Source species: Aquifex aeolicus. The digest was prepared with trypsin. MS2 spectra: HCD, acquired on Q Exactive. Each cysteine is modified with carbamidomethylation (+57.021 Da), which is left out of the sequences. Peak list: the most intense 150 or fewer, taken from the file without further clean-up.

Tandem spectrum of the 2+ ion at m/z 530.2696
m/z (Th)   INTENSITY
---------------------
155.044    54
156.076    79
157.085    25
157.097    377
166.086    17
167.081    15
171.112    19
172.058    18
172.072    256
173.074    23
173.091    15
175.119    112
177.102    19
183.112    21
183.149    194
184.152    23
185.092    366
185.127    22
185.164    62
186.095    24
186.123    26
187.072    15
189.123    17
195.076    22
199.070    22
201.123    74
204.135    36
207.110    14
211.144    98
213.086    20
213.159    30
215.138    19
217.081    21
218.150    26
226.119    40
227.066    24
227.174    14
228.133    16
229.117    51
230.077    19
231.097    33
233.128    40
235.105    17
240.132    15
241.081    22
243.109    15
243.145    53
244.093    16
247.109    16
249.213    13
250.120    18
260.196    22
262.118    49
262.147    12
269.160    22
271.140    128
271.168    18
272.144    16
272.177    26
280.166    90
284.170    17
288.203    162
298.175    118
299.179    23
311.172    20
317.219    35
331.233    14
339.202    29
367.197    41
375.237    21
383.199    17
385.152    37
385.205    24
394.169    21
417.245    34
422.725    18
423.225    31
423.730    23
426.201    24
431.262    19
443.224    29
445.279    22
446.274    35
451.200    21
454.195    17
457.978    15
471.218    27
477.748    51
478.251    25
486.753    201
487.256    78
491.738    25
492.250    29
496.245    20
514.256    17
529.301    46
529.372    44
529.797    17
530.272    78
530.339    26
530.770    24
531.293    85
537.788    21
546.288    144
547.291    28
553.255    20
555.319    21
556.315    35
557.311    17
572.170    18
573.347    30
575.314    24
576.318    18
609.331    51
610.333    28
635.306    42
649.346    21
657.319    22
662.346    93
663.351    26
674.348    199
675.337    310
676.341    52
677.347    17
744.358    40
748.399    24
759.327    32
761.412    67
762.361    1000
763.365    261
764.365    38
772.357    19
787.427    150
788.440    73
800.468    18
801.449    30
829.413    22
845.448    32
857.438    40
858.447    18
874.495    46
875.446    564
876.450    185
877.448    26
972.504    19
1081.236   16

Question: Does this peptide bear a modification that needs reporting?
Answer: No, none to report.

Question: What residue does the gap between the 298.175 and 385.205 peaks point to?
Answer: The gap comes to 87.030. The residue that fits is serine (S), residue mass 87.032.

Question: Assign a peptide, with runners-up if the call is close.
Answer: SPLSEEELR (prob. 99%)

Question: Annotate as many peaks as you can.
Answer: 762.36 y6, 875.45 y7, 157.10 a2, 185.09 b2, 675.34 y5, 763.37 y6 13C, 486.75 y8²⁺, 183.15 int(PL-CO), 876.45 y7 13C, 288.20 y2, 546.29 y4, 298.18 b3, 175.12 y1, 211.14 int(PL), 280.17 b3-H2O, 487.26 y8²⁺ 13C, 530.27 prec²⁺, 201.12 int(LS), 676.34 y5 13C, 477.75 y8-H2O²⁺, 367.20 b4-H2O, 744.36 y6-H2O, 857.44 y7-H2O, 764.37 y6 13C2, 417.25 y3, 547.29 y4 13C, 877.45 y7 13C2, 478.25 y8-H2O²⁺ 13C, 385.21 b4, 530.77 prec²⁺ 13C, 186.10 b2 13C, 184.15 int(PL-CO) 13C, 299.18 b3 13C, 199.07 int(SE-H2O), 657.32 y5-H2O, 217.08 int(SE), 183.11 int(LS-H2O), 496.25 b5-H2O, 972.50 y8, 858.45 y7-H2O 13C, 677.35 y5 13C2, 167.08 b2-H2O

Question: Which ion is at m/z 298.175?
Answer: The ion b3 accounts for m/z 298.175: the first 3 residues (SPL), charge 1+.

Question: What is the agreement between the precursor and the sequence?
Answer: Calculated m/z: 530.2695; error: +0.2 ppm.

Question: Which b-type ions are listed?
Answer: b2, b3 and b4.